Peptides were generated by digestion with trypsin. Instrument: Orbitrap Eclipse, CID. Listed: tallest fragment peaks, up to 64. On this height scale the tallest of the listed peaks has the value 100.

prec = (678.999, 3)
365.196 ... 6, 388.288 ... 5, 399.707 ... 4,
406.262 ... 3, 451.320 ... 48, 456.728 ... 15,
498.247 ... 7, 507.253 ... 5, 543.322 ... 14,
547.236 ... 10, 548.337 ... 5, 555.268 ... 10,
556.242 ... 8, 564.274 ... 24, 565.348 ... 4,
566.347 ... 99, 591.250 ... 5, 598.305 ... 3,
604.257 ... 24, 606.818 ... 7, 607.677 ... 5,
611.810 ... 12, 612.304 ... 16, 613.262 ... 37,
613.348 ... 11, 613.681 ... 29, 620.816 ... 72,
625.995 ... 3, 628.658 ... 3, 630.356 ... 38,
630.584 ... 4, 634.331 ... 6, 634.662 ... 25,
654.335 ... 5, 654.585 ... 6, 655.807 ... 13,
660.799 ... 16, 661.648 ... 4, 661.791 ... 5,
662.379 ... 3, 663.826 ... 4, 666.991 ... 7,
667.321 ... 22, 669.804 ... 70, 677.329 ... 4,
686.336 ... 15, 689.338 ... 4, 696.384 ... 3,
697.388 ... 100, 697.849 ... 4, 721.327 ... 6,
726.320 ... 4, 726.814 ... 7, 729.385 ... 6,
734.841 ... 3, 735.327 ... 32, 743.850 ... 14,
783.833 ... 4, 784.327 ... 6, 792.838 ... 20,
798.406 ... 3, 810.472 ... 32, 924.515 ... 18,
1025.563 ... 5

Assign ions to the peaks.
y1	451.320
y2	566.347
y3	697.388
y4	810.472
y5	924.515
y6	1025.563
b1	406.262
b2	543.322
b4	729.385
b4 2+	365.196
b7 2+	556.242
b8 2+	613.262
b9 2+	669.804
b10 2+	735.327
b11 2+	792.838
y2-H2O	548.337
y10-H3PO4 2+	697.849
b5-H3PO4	798.406
b5-H3PO4 2+	399.707
b6-H3PO4 2+	456.728
b7-H3PO4 2+	507.253
b7-H2O 2+	547.236
b8-H3PO4 2+	564.274
b8-H2O 2+	604.257
b9-H3PO4 2+	620.816
b9-H2O 2+	660.799
b10-H3PO4 2+	686.336
b10-H2O 2+	726.320
b10-NH3 2+	726.814
b11-H3PO4 2+	743.850
b11-H2O 2+	783.833
b11-NH3 2+	784.327

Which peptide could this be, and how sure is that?
* (tmtpro)-THGES(ph)NTNLMDK(tmtpro), probability 99%

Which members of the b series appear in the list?
b1, b2, b4, b7, b8, b9, b10 and b11.

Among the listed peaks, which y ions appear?
y1, y2, y3, y4, y5 and y6.

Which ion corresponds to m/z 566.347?
m/z 566.347, ion y2, the last 2 residues (DK), charge 1+.